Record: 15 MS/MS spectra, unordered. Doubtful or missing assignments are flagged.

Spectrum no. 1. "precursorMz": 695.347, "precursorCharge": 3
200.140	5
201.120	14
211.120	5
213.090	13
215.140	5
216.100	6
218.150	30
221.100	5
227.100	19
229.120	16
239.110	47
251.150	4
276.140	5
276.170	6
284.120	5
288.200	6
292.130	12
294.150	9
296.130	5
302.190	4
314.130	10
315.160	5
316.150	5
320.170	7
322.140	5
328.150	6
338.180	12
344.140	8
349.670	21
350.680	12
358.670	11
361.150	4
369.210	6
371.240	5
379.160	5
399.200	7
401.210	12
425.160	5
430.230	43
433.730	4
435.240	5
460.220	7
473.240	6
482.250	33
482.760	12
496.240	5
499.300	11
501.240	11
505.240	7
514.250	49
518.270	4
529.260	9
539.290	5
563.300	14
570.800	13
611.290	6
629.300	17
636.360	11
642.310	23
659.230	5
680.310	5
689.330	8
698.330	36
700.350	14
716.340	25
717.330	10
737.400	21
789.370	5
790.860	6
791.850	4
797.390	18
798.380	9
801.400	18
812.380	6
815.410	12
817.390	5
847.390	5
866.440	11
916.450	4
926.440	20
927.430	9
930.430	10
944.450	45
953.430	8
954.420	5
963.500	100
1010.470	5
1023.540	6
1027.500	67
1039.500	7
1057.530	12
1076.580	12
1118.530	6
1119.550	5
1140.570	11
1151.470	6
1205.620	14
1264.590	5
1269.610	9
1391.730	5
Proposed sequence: HTVYQSVELPETHQM[Oxidation]LR (prob. 99%)
Peak annotations: 211.120 = a2, 221.100 = b2-H2O, 227.100 = internal PE, 239.110 = b2, 288.200 = y2, 292.130 = internal YQ, 315.160 = b5²⁺, 316.150 = internal SVE, 320.170 = b3-H2O, 328.150 = internal PET, 338.180 = b3, 349.670 = b6-H2O²⁺, 350.680 = y5²⁺, 358.670 = b6²⁺, 361.150 = internal YQS-H2O, 371.240 = y3-CH4SO, 379.160 = internal YQS, 399.200 = b7-H2O²⁺, 401.210 = y6²⁺, 435.240 = y3, 482.250 = y8-CH4SO²⁺, 499.300 = y4-CH4SO, 501.240 = b4, 505.240 = y8-H2O²⁺, 514.250 = y8²⁺, 529.260 = b9²⁺, 563.300 = y4, 570.800 = y9²⁺, 611.290 = b5-H2O, 629.300 = b5, 642.310 = b11²⁺, 689.330 = precursor-H2O³⁺, 698.330 = b6-H2O, 700.350 = y5, 716.340 = b6, 737.400 = y6-CH4SO, 797.390 = b7-H2O, 798.380 = b7-NH3, 801.400 = y6, 815.410 = b7, 866.440 = y7-CH4SO, 916.450 = a8, 926.440 = b8-H2O, 927.430 = b8-NH3, 930.430 = y7, 944.450 = b8, 963.500 = y8-CH4SO, 1010.470 = y8-NH3, 1027.500 = y8, 1039.500 = b9-H2O, 1057.530 = b9, 1076.580 = y9-CH4SO, 1140.570 = y9, 1205.620 = y10-CH4SO, 1269.610 = y10, 1391.730 = y12-CH4SO

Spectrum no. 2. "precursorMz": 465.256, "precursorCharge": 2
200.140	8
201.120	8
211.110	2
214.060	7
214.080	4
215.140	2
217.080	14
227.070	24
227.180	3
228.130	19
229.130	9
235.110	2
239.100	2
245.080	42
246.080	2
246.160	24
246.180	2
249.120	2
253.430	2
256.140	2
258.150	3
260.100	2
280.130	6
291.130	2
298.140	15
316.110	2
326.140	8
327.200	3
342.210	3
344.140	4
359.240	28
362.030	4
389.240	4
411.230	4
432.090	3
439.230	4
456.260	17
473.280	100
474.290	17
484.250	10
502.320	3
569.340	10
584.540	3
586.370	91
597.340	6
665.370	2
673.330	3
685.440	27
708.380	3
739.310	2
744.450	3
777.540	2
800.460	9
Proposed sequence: EDVLNIAR (prob. 99%)
Peak annotations: 217.080 = a2, 227.070 = b2-H2O, 229.130 = y2-NH3, 245.080 = b2, 246.160 = y2, 326.140 = b3-H2O, 342.210 = y3-NH3, 344.140 = b3, 359.240 = y3, 456.260 = precursor-H2O²⁺, 473.280 = y4, 569.340 = y5-NH3, 586.370 = y5, 685.440 = y6, 800.460 = y7

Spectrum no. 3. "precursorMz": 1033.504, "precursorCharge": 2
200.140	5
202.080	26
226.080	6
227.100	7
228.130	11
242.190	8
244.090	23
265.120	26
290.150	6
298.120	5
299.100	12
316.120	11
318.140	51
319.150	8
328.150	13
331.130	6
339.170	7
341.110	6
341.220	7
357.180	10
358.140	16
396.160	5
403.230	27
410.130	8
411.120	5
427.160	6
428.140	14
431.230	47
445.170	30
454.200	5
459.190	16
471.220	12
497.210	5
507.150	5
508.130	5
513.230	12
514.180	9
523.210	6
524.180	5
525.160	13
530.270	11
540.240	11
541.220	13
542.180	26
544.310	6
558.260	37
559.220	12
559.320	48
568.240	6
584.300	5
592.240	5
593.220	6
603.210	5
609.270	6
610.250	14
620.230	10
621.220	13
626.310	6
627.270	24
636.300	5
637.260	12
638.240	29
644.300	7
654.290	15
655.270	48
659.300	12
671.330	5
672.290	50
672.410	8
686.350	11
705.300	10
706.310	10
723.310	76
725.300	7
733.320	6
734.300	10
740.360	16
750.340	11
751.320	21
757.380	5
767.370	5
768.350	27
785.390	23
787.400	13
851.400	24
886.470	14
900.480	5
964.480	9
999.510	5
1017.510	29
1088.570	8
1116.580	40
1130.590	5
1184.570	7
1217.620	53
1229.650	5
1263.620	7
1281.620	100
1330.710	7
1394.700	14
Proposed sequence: NSNENLLPGYLKPETMVM[Oxidation] (prob. 65%); or NSNENLLPGYLKPETM[Oxidation]VM (prob. 30%)
Too few site-determining ions to place the modification firmly.
Peak annotations for the leading candidate: 202.080 = b2, 265.120 = y2, 298.120 = b3-H2O, 299.100 = b3-NH3, 316.120 = b3, 328.150 = internal PET, 341.220 = internal NLL, 396.160 = y3, 427.160 = b4-H2O, 428.140 = b4-NH3, 431.230 = internal LPGY, 445.170 = b4, 459.190 = internal PETM, 471.220 = internal NENL, 497.210 = y4, 542.180 = b5-NH3, 558.260 = internal PETMV, 559.220 = b5, 559.320 = internal PGYLK, 644.300 = a6, 654.290 = b6-H2O, 655.270 = b6-NH3, 672.290 = b6, 705.300 = y6-H2O, 723.310 = y6, 757.380 = a7, 767.370 = b7-H2O, 768.350 = b7-NH3, 785.390 = b7, 787.400 = y7-CH4SO, 851.400 = y7, 900.480 = y8-CH4SO, 964.480 = y8, 1184.570 = y10, 1217.620 = y11-CH4SO, 1263.620 = y11-H2O, 1281.620 = y11, 1330.710 = y12-CH4SO, 1394.700 = y12

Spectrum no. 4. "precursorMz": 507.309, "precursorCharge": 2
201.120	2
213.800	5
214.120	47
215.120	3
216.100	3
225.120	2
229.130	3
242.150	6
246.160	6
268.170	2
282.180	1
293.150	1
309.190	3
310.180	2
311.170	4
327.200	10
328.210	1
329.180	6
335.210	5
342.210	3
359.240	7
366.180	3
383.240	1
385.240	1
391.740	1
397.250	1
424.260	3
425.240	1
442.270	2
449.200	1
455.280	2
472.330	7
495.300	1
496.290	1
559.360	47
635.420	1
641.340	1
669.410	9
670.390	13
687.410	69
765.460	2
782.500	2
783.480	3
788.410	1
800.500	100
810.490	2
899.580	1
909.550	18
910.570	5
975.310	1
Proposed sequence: NVIQSLLAR (prob. 99%)
Peak annotations: 214.120 = b2, 216.100 = internal QS, 229.130 = y2-NH3, 242.150 = internal IQ, 246.160 = y2, 309.190 = b3-H2O, 310.180 = b3-NH3, 327.200 = b3, 335.210 = y6-H2O²⁺, 342.210 = y3-NH3, 359.240 = y3, 391.740 = y7-H2O²⁺, 442.270 = internal IQSL, 472.330 = y4, 559.360 = y5, 669.410 = y6-H2O, 670.390 = y6-NH3, 687.410 = y6, 782.500 = y7-H2O, 783.480 = y7-NH3, 800.500 = y7, 899.580 = y8

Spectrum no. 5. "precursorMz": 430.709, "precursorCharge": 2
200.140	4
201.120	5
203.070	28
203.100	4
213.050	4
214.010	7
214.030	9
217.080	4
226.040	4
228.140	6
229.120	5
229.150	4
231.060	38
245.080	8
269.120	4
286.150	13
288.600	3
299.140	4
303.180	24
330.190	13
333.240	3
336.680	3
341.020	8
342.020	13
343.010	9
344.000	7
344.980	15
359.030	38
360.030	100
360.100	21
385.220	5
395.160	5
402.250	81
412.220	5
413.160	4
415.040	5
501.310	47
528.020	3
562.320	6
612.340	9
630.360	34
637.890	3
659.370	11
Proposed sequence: DDEVVQR (prob. 95%)
Peak annotations: 203.070 = a2, 213.050 = b2-H2O, 229.120 = internal EV, 231.060 = b2, 286.150 = y2-NH3, 303.180 = y2, 360.100 = b3, 385.220 = y3-NH3, 402.250 = y3, 501.310 = y4, 612.340 = y5-H2O, 630.360 = y5

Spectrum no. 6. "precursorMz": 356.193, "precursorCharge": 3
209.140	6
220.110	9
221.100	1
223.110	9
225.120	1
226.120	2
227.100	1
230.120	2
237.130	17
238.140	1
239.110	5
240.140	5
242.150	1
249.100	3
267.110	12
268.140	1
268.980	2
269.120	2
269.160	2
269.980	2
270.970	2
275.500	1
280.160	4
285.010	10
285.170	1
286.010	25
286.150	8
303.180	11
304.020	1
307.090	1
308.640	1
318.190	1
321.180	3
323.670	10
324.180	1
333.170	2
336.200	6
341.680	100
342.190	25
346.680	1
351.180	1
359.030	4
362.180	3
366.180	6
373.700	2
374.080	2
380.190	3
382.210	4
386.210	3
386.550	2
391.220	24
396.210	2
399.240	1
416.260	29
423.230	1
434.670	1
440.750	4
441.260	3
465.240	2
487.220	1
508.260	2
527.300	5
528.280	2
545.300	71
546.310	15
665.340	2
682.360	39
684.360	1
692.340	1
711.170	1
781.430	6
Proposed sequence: DAVVHEIQR (prob. 99%)
Peak annotations: 242.150 = internal IQ, 267.110 = internal HE, 286.150 = y2-NH3, 303.180 = y2, 333.170 = y5-NH3²⁺, 336.200 = internal VVH, 341.680 = y5²⁺, 362.180 = internal HEI-H2O, 373.700 = b7-H2O²⁺, 380.190 = internal HEI, 382.210 = y6-H2O²⁺, 391.220 = y6²⁺, 399.240 = y3-NH3, 416.260 = y3, 440.750 = y7²⁺, 465.240 = internal VVHE, 527.300 = y4-H2O, 528.280 = y4-NH3, 545.300 = y4, 665.340 = y5-NH3, 682.360 = y5, 781.430 = y6

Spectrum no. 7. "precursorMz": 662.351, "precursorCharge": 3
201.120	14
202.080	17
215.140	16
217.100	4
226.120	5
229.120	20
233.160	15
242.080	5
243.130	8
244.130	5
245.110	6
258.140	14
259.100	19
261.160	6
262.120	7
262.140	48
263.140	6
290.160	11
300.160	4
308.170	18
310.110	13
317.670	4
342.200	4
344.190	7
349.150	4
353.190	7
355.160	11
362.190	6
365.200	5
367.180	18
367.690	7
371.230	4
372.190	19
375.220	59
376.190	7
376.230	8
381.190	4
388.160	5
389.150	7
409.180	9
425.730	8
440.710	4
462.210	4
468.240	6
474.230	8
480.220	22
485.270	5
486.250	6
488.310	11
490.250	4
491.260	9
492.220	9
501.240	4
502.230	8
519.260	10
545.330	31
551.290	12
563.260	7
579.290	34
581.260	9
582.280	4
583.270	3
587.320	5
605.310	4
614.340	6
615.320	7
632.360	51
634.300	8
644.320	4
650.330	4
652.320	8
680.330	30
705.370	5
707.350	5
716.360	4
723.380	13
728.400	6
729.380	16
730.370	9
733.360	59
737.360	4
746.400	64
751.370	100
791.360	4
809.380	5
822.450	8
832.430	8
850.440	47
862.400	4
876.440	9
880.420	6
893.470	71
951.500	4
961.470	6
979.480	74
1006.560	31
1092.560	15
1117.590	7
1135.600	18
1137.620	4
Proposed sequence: GIHGDVTAVELFNSGILDK (prob. 99%)
Peak annotations: 202.080 = internal NS, 229.120 = internal VE, 244.130 = y2-H2O, 245.110 = y2-NH3, 261.160 = internal LF, 262.120 = internal FN, 262.140 = y2, 290.160 = b3-H2O, 308.170 = b3, 342.200 = internal VEL, 349.150 = internal FNS, 365.200 = b4, 367.180 = b8-H2O²⁺, 371.230 = internal VTAV, 372.190 = internal NSGI, 375.220 = y3, 376.190 = b8²⁺, 409.180 = internal HGDV, 425.730 = b9²⁺, 462.210 = b5-H2O, 480.220 = b5, 488.310 = y4, 490.250 = b10²⁺, 545.330 = y5, 551.290 = a6, 579.290 = b6, 614.340 = y6-H2O, 632.360 = y6, 680.330 = b7, 723.380 = a8, 728.400 = y7-H2O, 729.380 = y7-NH3, 733.360 = b8-H2O, 746.400 = y7, 751.370 = b8, 822.450 = a9, 832.430 = b9-H2O, 850.440 = b9, 876.440 = y8-NH3, 893.470 = y8, 961.470 = b10-H2O, 979.480 = b10, 1006.560 = y9, 1092.560 = b11, 1117.590 = y10-H2O, 1135.600 = y10

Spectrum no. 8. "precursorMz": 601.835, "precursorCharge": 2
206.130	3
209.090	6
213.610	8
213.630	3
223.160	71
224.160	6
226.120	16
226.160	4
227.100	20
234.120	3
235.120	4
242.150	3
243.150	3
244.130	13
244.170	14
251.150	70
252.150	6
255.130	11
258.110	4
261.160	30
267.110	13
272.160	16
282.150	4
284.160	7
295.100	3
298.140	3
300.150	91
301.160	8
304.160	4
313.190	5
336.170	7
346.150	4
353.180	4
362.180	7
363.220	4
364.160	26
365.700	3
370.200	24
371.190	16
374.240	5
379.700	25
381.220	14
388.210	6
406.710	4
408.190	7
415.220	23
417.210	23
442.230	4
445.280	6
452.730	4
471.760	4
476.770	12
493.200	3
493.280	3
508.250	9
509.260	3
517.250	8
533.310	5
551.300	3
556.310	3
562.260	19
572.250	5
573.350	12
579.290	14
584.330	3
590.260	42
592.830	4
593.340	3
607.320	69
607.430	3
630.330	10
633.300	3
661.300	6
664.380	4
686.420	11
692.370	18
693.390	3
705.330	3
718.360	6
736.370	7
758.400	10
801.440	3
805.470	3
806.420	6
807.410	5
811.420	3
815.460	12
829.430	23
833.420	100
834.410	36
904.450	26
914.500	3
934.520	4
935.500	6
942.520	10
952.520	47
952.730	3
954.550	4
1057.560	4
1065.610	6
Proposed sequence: HLHELQALNK (prob. 99%)
Peak annotations: 244.130 = y2-NH3, 251.150 = b2, 261.160 = y2, 313.190 = internal LQA, 370.200 = b3-H2O, 371.190 = b6-NH3²⁺, 374.240 = y3, 379.700 = b6²⁺, 388.210 = b3, 406.710 = b7-NH3²⁺, 415.220 = b7²⁺, 442.230 = internal ELQA, 445.280 = y4, 471.760 = b8²⁺, 476.770 = y8²⁺, 493.280 = internal LHEL, 508.250 = internal HELQ, 517.250 = b4, 533.310 = y9²⁺, 556.310 = y5-NH3, 592.830 = precursor-H2O²⁺, 630.330 = b5, 686.420 = y6, 758.400 = b6, 801.440 = a7, 811.420 = b7-H2O, 815.460 = y7, 829.430 = b7, 934.520 = y8-H2O, 935.500 = y8-NH3, 942.520 = b8, 952.520 = y8, 1065.610 = y9

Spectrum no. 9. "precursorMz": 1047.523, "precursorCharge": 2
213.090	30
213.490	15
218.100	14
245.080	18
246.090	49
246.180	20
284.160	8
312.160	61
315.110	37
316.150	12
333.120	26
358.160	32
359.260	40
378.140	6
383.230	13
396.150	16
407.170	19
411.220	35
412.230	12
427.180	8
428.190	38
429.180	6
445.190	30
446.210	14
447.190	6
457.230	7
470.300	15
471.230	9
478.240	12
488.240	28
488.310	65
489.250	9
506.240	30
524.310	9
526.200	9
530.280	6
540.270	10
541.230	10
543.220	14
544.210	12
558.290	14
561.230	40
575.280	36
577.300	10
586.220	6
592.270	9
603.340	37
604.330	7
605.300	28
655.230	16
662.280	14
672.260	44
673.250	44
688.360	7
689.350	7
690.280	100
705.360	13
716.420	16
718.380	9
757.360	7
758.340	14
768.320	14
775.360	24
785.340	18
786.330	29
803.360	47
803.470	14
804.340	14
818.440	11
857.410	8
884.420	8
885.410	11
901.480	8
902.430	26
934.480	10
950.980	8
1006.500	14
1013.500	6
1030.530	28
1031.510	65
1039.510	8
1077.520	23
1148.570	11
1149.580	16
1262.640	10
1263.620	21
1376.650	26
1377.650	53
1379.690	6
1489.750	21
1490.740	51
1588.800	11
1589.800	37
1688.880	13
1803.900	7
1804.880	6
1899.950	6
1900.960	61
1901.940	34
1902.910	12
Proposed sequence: GHPDVVINNAAGNFISPSER (prob. 99%)
Peak annotations: 407.170 = b4, 478.240 = a5, 488.240 = y4, 506.240 = b5, 575.280 = y5, 605.300 = b6, 688.360 = y6, 718.380 = b7, 1006.500 = y9, 1077.520 = y10, 1148.570 = y11, 1149.580 = y11 iso1, 1376.650 = y13, 1489.750 = y14, 1588.800 = y15, 1589.800 = b16-NH3, 1899.950 = y18, 1901.940 = b19-H2O, 1902.910 = b19-NH3

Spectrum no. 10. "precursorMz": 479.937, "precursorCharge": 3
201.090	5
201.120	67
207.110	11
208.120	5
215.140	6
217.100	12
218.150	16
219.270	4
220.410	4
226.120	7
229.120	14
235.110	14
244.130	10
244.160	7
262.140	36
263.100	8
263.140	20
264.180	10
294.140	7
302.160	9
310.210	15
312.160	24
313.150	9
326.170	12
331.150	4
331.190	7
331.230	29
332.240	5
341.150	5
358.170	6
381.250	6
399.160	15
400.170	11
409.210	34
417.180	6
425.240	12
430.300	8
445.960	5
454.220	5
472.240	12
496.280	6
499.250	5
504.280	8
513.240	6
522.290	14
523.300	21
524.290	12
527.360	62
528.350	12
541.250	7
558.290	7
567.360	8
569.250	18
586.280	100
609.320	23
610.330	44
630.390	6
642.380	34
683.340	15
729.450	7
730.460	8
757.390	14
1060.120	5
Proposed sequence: DLKDNPLDPVLAK (prob. 99%)
Peak annotations: 201.120 = a2, 218.150 = y2, 229.120 = b2, 244.130 = internal KD, 264.180 = y5²⁺, 310.210 = internal PVL, 326.170 = internal PLD, 331.230 = y3, 358.170 = internal KDN, 381.250 = internal PVLA, 425.240 = internal LDPV, 430.300 = y4, 472.240 = b4, 522.290 = internal PLDPV, 527.360 = y5, 558.290 = a5, 569.250 = b5-NH3, 586.280 = b5, 642.380 = y6, 683.340 = b6

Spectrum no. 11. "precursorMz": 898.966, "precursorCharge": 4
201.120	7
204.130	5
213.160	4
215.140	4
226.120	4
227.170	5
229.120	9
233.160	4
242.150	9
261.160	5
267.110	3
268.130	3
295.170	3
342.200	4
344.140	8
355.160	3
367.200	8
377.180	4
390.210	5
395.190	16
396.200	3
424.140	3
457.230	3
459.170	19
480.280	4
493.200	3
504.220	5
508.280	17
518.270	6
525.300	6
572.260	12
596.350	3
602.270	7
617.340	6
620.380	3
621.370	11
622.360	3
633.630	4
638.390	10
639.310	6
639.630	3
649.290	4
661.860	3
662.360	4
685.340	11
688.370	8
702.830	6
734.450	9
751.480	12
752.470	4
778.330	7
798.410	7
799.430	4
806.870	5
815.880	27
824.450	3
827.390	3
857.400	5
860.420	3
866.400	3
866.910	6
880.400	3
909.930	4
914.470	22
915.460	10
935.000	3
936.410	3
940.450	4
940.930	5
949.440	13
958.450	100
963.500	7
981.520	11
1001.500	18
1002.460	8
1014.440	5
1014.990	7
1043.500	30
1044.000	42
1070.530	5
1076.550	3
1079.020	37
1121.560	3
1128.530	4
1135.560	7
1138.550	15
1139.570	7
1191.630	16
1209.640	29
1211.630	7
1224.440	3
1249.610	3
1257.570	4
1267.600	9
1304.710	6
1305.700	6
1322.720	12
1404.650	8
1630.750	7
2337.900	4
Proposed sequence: QPSVILLDDLDLIAGLPSTPEHEHSPEAVQSQR picked at isotope +1 (prob. 99%)
Peak annotations: 213.160 = internal VI, 226.120 = b2, 229.120 = internal LD, 242.150 = internal IAG, 267.110 = internal EH, 342.200 = internal LLD, 390.210 = y3, 395.190 = b4-NH3, 457.230 = internal LLDD, 459.170 = internal DDLD, 493.200 = internal PEHE, 508.280 = b5-NH3, 518.270 = y4, 525.300 = b5, 617.340 = y5, 620.380 = b6-H2O, 621.370 = b6-NH3, 638.390 = b6, 639.310 = y17³⁺, 649.290 = internal PSTPEH, 688.370 = y6, 702.830 = y12²⁺, 734.450 = b7-NH3, 751.480 = b7, 806.870 = y14-H2O²⁺, 815.880 = y14²⁺, 857.400 = y15-H2O²⁺, 866.400 = y15²⁺, 909.930 = y16²⁺, 914.470 = y8, 949.440 = y17-H2O²⁺, 958.450 = y17²⁺, 963.500 = b9-H2O, 981.520 = b9, 1001.500 = y9, 1014.990 = y18²⁺, 1043.500 = y19²⁺, 1044.000 = y19²⁺ iso1, 1079.020 = y20²⁺, 1135.560 = y21²⁺, 1138.550 = y10, 1191.630 = b11-H2O, 1209.640 = b11, 1249.610 = y23²⁺, 1267.600 = y11, 1304.710 = b12-H2O, 1305.700 = b12-NH3, 1322.720 = b12, 1404.650 = y12, 1630.750 = y14

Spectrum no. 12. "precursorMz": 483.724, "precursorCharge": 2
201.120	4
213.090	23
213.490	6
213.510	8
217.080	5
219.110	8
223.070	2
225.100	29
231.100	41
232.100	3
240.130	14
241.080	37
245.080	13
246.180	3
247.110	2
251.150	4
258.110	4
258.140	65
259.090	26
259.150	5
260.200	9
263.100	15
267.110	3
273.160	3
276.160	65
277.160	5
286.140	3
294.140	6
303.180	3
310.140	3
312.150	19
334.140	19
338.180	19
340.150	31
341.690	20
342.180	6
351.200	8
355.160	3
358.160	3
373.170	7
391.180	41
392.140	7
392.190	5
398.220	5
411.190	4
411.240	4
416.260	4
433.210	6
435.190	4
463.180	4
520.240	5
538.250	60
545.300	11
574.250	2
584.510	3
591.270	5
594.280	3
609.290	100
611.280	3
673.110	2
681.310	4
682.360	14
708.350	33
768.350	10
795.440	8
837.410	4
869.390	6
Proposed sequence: EEVAFDEK (prob. 99%)
Peak annotations: 231.100 = a2, 241.080 = b2-H2O, 258.140 = y2-H2O, 259.090 = b2, 263.100 = internal FD, 276.160 = y2, 334.140 = internal AFD, 340.150 = b3-H2O, 358.160 = b3, 373.170 = y3-H2O, 391.180 = y3, 411.190 = b4-H2O, 433.210 = internal VAFD, 463.180 = internal AFDE, 520.240 = y4-H2O, 538.250 = y4, 591.270 = y5-H2O, 609.290 = y5, 708.350 = y6, 837.410 = y7

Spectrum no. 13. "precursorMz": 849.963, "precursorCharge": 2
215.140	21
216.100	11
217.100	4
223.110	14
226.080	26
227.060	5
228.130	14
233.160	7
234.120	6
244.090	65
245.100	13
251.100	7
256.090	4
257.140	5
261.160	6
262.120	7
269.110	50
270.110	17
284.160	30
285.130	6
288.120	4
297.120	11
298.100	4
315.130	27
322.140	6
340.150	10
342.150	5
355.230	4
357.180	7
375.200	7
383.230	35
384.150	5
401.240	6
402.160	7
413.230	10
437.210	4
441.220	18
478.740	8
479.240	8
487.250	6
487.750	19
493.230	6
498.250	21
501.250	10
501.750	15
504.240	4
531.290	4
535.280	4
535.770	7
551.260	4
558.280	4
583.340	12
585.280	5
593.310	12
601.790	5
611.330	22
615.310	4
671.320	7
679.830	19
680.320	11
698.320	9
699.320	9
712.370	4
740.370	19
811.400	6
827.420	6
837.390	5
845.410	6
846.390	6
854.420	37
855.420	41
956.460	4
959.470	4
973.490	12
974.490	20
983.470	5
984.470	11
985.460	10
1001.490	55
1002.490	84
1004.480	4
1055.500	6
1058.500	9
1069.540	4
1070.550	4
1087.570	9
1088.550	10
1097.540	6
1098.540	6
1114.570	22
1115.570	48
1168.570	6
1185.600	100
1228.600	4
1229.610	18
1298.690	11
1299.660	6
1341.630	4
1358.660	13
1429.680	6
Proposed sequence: TLSVIPSGVQWIQDR (prob. 80%)
Peak annotations: 215.140 = b2, 284.160 = b3-H2O, 383.230 = b4-H2O, 401.240 = b4, 531.290 = y4, 535.770 = y9-H2O²⁺, 593.310 = y10²⁺, 827.420 = y6-H2O, 1070.550 = y9-H2O, 1088.550 = y9, 1168.570 = y10-NH3, 1185.600 = y10, 1298.690 = y11

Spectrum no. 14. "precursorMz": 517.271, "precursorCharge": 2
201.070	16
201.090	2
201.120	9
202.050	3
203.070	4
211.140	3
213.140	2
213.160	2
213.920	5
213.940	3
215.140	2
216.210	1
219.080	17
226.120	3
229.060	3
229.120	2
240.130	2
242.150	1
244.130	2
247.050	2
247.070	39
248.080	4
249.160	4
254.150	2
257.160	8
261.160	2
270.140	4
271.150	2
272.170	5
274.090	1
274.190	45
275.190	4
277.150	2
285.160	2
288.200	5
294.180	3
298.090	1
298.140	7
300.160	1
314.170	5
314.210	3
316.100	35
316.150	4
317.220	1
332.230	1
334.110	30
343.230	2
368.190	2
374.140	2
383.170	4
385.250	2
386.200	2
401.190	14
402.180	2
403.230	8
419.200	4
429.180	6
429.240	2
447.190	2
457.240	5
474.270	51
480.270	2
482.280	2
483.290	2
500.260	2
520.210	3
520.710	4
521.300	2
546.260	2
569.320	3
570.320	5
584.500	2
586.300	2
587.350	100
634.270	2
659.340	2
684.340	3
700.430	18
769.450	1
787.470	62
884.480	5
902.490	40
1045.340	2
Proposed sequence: MDSIIAEVR (prob. 99%)
Peak annotations: 219.080 = a2, 229.060 = b2-H2O, 229.120 = y4-NH3²⁺, 247.070 = b2, 257.160 = y2-NH3, 274.190 = y2, 294.180 = y5²⁺, 298.140 = internal DSI-H2O, 314.170 = internal IAE, 314.210 = internal SII, 316.100 = b3-H2O, 316.150 = internal DSI, 334.110 = b3, 386.200 = y3-NH3, 403.230 = y3, 429.180 = b4-H2O, 447.190 = b4, 457.240 = y4-NH3, 474.270 = y4, 570.320 = y5-NH3, 587.350 = y5, 700.430 = y6, 769.450 = y7-H2O, 787.470 = y7, 884.480 = y8-H2O, 902.490 = y8

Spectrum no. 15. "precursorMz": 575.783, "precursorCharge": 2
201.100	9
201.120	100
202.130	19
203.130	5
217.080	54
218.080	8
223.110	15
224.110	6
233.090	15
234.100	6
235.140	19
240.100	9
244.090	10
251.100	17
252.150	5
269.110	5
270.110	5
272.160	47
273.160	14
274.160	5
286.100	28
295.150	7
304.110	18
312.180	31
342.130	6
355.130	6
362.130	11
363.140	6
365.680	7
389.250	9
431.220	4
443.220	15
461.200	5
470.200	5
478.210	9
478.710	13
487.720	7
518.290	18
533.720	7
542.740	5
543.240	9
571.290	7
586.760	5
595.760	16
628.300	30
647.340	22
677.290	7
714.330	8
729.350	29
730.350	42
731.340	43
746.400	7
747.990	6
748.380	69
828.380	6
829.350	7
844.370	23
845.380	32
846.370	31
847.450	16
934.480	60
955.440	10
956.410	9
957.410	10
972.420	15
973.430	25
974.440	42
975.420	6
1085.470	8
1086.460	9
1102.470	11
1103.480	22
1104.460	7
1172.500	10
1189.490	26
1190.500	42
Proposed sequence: SESVTEETLR (prob. 99%)
Peak annotations: 217.080 = b2, 286.100 = b3-H2O, 304.110 = b3, 389.250 = y3, 518.290 = y4, 647.340 = y5, 748.380 = y6, 847.450 = y7, 934.480 = y8

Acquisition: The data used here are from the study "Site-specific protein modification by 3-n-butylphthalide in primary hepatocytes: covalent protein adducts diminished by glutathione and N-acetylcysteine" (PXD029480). The origin of the sample is Rattus norvegicus. Enzyme: trypsin. Tandem mass spectra were obtained on Q Exactive HF-X.